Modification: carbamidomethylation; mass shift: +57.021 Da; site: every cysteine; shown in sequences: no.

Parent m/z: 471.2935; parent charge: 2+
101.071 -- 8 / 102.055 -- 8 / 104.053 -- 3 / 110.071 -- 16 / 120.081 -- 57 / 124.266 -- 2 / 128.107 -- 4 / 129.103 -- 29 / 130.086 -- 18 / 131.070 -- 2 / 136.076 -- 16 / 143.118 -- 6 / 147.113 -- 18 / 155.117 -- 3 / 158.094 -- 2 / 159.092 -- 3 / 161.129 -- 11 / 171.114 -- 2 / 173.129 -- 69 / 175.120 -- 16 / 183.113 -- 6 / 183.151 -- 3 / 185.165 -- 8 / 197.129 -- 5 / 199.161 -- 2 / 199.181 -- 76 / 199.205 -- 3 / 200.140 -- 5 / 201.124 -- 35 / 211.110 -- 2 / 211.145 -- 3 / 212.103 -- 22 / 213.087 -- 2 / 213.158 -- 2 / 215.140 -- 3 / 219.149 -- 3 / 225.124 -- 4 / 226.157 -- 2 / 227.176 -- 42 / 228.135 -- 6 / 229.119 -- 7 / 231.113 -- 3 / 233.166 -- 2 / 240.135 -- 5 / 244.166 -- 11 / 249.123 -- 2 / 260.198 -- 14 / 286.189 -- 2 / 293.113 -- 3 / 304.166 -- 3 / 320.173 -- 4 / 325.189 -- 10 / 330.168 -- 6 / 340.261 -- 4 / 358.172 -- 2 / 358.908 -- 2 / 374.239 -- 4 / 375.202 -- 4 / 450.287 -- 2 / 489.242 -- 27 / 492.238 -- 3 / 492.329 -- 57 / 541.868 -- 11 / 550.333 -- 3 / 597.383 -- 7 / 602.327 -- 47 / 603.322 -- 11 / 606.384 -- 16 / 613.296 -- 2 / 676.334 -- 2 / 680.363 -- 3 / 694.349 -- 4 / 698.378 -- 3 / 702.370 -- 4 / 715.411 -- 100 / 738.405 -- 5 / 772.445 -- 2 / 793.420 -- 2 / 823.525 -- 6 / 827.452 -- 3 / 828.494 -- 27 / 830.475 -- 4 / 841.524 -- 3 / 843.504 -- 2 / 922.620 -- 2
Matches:
1) ILLLNAER [99%]
Modifications: none
Residues the ladder does not order: none
Fragment assignments:
y1+ 175.120
y2+ 304.166
y3+ 375.202
y4+ 489.242
y5+ 602.327
y6+ 715.411
y7+ 828.494
b2+ 227.176
b3+ 340.261
y1-NH3+ 158.094
y3-NH3+ 358.172
y6-NH3+ 698.378
a2+ 199.181
imm. E 102.055

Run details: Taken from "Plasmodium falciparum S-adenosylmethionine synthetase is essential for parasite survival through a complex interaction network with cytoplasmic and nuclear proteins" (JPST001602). Experimental condition: organism: Plasmodium falciparum; strain: NF54; extract: streptavidin pull-down of biotinylated proteins; method: nanoLC-MS/MS Orbitrap Exploris 480 DDA positive mode. Protease: trypsin. Fragmentation = HCD.